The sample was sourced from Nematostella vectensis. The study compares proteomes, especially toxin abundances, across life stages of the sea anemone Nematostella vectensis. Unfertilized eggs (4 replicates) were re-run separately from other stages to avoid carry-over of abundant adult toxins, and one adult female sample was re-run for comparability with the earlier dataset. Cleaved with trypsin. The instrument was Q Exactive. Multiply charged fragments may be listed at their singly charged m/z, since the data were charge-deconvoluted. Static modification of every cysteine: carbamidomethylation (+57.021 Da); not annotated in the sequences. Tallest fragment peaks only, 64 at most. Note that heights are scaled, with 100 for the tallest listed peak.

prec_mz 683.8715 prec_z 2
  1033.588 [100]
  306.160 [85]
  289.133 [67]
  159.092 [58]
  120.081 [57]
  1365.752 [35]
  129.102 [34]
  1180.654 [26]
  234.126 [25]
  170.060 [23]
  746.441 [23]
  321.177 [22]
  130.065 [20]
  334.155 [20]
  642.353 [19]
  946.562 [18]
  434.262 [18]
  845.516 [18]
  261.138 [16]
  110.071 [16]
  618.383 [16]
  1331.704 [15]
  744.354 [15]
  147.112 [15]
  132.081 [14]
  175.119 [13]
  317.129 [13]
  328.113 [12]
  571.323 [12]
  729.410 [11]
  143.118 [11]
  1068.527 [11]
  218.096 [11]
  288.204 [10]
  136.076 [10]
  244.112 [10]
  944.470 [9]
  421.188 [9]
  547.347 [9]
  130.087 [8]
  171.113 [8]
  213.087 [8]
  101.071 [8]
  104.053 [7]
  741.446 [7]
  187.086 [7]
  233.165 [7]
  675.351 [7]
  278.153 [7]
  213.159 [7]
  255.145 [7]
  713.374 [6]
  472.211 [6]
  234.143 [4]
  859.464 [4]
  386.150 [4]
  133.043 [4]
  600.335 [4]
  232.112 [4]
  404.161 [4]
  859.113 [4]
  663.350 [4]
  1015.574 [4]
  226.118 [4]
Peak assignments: y(1) +K at 147.112 | y(2) +S at 234.143 | y(3) +S at 321.177 | y(4) +L at 434.262 | y(5) +L at 547.347 | y(6) +A at 618.383 | y(7) +Q at 746.441 | y(8) +V at 845.516 | y(9) +T at 946.562 | y(10) +S at 1033.588 | y(11) +F at 1180.654 | b(2) +WF at 334.155 | b(3) +S at 421.188 | y(1)-H2O at 129.102 | y(1)-NH3 at 130.087 | y(7)-NH3 at 729.410 | y(10)-H2O at 1015.574 | a(2) at 306.160 | p-NH3(2+) at 675.351 | imm. Q at 101.071 | imm. F at 120.081 | imm. W at 159.092
Match: WFSTVQALLSSK
Match confidence: firm, 99%
Modifications: none | Molecular formula: C64H99N15O18 | Share of listed intensity explained: 53% | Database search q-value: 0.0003 | From protein: GST C-terminal domain-containing protein (NEMVEDRAFT_v1g240962, A7RVG0) | Residues: 152-163 | Precursor neutral mass: 1365.728 Da | Residues the ladder does not order: none